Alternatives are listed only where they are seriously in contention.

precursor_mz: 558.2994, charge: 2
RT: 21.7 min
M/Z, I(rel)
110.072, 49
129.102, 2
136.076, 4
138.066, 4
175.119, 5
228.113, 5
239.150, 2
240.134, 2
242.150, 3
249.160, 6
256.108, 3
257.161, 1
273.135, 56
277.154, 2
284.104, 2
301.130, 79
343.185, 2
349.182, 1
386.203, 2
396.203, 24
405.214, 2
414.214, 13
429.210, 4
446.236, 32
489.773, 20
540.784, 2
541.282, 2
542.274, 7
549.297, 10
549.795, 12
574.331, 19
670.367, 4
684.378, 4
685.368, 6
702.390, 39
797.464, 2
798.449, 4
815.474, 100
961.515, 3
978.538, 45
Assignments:
| m/z | ion |
|---|---|
| 175.119 | y1 |
| 349.182 | y3 |
| 446.236 | y4 |
| 574.331 | y5 |
| 702.390 | y6 |
| 815.474 | y7 |
| 978.538 | y8 |
| 489.773 | y8^2 |
| 301.130 | b2 |
| 414.214 | b3 |
| 542.274 | b4 |
| 670.367 | b5 |
| 429.210 | y4-NH3 |
| 684.378 | y6-H2O |
| 685.368 | y6-NH3 |
| 343.185 | y6-NH3^2 |
| 797.464 | y7-H2O |
| 798.449 | y7-NH3 |
| 961.515 | y8-NH3 |
| 396.203 | b3-H2O |
| 273.135 | a2 |
| 549.297 | precursor-H2O^2 |
| 242.150 | IQ internal |
| 249.160 | YI-CO internal |
| 257.161 | QK internal |
| 277.154 | YI internal |
| 405.214 | YIQ internal |
| 110.072 | immonium H |
| 136.076 | immonium Y |
| 549.795 | precursor-H2O^2 13C |
Sequence: HYIQKPSSR
Assignment confidence: 0.99
PTMs: none | Formula: C49H78N16O14 | Calculated mass: 1114.5883 Da | Precursor error: -3.7 ppm | Explained intensity: 96% | Cleavages seen: 7 of 8 | Order taken from the database: none

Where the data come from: Sample organism: Homo sapiens. Digestion protease: trypsin. Dissociation method: HCD.